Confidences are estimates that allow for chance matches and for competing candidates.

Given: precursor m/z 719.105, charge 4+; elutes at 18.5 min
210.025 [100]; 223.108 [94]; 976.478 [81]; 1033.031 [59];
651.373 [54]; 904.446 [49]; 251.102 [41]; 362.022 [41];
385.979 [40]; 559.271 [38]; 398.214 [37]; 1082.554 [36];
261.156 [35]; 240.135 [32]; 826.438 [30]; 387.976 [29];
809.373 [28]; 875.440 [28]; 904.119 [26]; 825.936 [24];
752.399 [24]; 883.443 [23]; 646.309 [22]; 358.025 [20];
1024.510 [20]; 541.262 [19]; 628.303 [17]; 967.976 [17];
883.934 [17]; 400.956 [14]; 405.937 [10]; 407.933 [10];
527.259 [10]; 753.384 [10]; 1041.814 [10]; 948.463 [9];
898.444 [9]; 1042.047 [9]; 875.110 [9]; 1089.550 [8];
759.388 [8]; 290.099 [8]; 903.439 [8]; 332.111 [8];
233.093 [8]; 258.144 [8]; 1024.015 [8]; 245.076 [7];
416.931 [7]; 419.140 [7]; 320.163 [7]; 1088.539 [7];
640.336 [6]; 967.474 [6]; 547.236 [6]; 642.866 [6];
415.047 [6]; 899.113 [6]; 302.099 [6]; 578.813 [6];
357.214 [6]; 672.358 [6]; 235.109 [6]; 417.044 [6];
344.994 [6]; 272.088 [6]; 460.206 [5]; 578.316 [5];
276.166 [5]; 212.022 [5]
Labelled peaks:
y2 +NK 261.156
y3 +H 398.214
y4 +E 527.259
y5 +I 640.336
y10^2+ 651.373
y12^2+ +SD 752.399
y13^2+ +F 825.936
y14^2+ +D 883.443
y16^2+ +GE 976.478
y17^2+ +L 1033.031
y18^2+ +V 1082.554
y22^3+ 875.110
y23^3+ +S 904.119
b2 +YS 251.102
b7 809.373
y10-NH3^2+ 642.866
y16-H2O^2+ 967.474
y16-NH3^2+ 967.976
y17-H2O^2+ 1024.015
y17-NH3^2+ 1024.510
b2-H2O 233.093
b8-H2O 904.446
a2 223.108
int(FS) 235.109
int(EK-H2O) 240.135
int(DE) 245.076
int(EK) 258.144
int(SSD-H2O) 272.088
int(SSD) 290.099
int(GED) 302.099
int(SDE) 332.111
int(EKV) 357.214
int(SSDE) 419.140
int(SDEK) 460.206
y13^2+ iso1 826.438
Top candidate: YSSDEKVLGEDFSDTRLYKIEHNK
How sure: high, 99%
PTMs: none | Formula: C126H193N33O44 | Monoisotopic mass: 2872.3879 Da | Explained intensity: 60% | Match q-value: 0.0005 | Precursor neutral mass: 2872.391 Da | Order not shown by the fragments: S3-K6, G9-E10, S13-D14, T15-K19, N23-K24

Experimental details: Peptides were produced with trypsin as the protease. How were the spectra acquired? On Q Exactive HF, using HCD.